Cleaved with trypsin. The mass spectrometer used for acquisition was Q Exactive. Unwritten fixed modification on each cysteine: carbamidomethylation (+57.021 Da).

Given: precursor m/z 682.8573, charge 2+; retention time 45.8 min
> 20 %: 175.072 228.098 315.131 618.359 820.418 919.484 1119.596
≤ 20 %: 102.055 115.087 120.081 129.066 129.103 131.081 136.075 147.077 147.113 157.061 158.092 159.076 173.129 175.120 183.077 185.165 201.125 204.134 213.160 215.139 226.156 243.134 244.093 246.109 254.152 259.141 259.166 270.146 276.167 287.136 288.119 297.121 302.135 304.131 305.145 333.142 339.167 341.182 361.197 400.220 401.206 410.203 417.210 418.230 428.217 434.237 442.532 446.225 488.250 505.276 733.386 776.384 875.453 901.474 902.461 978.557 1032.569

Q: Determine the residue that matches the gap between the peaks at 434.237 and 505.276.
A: The spacing comes out at 71.039. That corresponds to alanine (A), residue mass 71.037.

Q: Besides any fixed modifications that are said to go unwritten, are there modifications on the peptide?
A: No, none to report.

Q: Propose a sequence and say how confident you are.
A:
  SSASIVSDIAGTTR (high, 99%)

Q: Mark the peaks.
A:
| m/z | ion |
|---|---|
| 129.066 | int AG |
| 131.081 | int SA-CO |
| 147.077 | a2 |
| 157.061 | b2-H2O |
| 158.092 | y1-NH3 |
| 159.076 | int SA |
| 173.129 | int SI-CO |
| 175.072 | b2 |
| 175.120 | y1 |
| 185.165 | int IV-CO |
| 201.125 | int SI |
| 213.160 | int IV |
| 228.098 | b3-H2O |
| 246.109 | b3 |
| 259.141 | y2-NH3 |
| 276.167 | y2 |
| 302.135 | int VSD |
| 305.145 | a4 |
| 315.131 | b4-H2O |
| 333.142 | b4 |
| 417.210 | y4-NH3 |
| 418.230 | a5 |
| 428.217 | b5-H2O |
| 434.237 | y4 |
| 446.225 | b5 |
| 488.250 | y5-NH3 |
| 505.276 | y5 |
| 618.359 | y6 |
| 733.386 | y7 |
| 820.418 | y8 |
| 901.474 | y9-H2O |
| 902.461 | y9-NH3 |
| 919.484 | y9 |
| 1032.569 | y10 |
| 1119.596 | y11 |

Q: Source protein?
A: GTPase Der (der, A0A0B7GW83, Treponema phagedenis), residues 230 to 243.

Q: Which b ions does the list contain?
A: b2, b3, b4 and b5.

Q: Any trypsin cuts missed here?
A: None.